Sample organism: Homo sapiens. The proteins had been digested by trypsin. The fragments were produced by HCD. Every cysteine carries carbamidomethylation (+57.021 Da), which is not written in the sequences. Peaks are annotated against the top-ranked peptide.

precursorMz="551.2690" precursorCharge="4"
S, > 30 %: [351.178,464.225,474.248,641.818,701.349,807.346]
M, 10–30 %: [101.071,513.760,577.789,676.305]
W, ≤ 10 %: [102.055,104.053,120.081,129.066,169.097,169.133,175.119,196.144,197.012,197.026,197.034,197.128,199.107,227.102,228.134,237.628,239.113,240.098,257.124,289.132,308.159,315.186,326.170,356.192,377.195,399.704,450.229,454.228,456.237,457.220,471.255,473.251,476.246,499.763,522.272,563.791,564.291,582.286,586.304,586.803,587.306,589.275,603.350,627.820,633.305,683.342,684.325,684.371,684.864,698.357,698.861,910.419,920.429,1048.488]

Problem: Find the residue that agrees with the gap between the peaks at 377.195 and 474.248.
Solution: Subtraction gives 97.053, which matches the residue mass of proline (P) (97.053).

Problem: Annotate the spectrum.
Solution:
imm Q: 101.07
imm E: 102.06
imm M: 104.05
int(PA): 169.10
y1: 175.12
int(PE-CO): 199.11
int(PE): 227.10
int(VQ): 228.13
y4^2+: 237.63
int(QQ): 257.12
y2-NH3: 289.13
int(PEV-H2O): 308.16
int(PEV): 326.17
b6^2+: 351.18
int(VQQ): 356.19
y3: 377.20
b7^2+: 399.70
int(PEVQ): 454.23
y4-H2O: 456.24
y4-NH3: 457.22
b8^2+: 464.23
y4: 474.25
b9^2+: 513.76
b10^2+: 577.79
int(PEVQQ): 582.29
y5: 589.28
b11-NH3^2+: 633.31
b11^2+: 641.82
y6: 676.31
b6-H2O: 683.34
b6-NH3: 684.33
b12^2+: 698.36
b6: 701.35
y7: 807.35
b8-NH3: 910.42
y8: 920.43
y9: 1048.49

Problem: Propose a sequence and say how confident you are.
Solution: RRAMADPEVQQIMSDPAMR, probability 99%

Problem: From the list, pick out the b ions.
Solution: b6, b7, b8, b9, b10, b11 and b12.

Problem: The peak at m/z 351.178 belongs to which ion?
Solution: m/z 351.178 is identified as b6^2+, representing the first 6 residues (RRAMAD), charge 2+.

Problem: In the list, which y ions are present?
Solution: y1, y3, y4, y5, y6, y7, y8 and y9.